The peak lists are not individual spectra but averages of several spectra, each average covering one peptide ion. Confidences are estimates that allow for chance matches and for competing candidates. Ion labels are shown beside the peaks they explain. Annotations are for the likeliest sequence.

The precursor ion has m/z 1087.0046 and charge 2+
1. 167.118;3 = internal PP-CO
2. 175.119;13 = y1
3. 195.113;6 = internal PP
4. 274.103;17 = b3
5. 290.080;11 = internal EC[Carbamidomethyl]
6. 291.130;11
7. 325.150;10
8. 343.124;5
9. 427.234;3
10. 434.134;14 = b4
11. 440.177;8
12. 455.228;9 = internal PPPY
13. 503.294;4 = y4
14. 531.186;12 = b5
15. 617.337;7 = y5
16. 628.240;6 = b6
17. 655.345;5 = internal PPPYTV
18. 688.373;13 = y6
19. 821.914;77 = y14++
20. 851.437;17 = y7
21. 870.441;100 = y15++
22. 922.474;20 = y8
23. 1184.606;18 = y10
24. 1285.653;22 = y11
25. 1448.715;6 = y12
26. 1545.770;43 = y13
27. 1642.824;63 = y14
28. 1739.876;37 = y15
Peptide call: SGEC[Carbamidomethyl]PPPYTVYAYANSLQR, high, 99%
PTMs: carbamidomethylation on C4; Theoretical neutral mass: 2171.9946 Da; Bond coverage: 13 of 18; Species: Escherichia coli

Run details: The origin of the sample is Escherichia coli. Fragmented by HCD.